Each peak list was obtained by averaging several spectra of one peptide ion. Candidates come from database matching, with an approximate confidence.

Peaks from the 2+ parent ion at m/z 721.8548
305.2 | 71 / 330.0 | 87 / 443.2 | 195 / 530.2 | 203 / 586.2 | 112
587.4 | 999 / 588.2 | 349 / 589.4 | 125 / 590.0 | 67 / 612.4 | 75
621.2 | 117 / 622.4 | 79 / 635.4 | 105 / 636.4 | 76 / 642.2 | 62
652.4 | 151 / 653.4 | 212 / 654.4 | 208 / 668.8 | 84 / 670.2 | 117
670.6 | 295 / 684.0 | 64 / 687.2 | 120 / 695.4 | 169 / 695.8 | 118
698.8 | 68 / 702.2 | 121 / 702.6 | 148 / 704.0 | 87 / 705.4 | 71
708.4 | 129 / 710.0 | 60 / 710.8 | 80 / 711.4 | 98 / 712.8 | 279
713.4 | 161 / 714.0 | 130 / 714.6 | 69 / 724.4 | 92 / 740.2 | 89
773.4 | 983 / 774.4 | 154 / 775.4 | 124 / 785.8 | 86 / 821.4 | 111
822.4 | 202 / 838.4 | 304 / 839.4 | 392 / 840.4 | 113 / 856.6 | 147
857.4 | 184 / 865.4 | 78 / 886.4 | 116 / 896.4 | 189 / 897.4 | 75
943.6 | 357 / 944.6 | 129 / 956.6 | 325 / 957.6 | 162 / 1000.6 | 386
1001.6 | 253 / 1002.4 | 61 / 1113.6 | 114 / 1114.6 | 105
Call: NSQLGGLWGPEER
Probability: 0.99
Close rivals: none close
Modifications: none; Formula: C62H95N19O21; Calculated mass: 1441.6950 Da; Bonds covered: 7 of 12; Order taken from the database: N1-Q3, P10-R13
Ion assignments: 443.2 b4, 530.2 y4, 587.4 y5, 612.4 y11-H2O++, 652.4 b7-H2O, 653.4 b7-NH3, 670.6 b7, 773.4 y6, 774.4 y6 M+1, 838.4 b8-H2O, 856.6 b8, 886.4 y7, 943.6 y8, 944.6 y8 M+1, 1000.6 y9, 1001.6 y9 M+1, 1113.6 y10

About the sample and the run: Source organism: Danio rerio. Fragmentation technique: CID. Fragment tolerance: 0.5 m/z.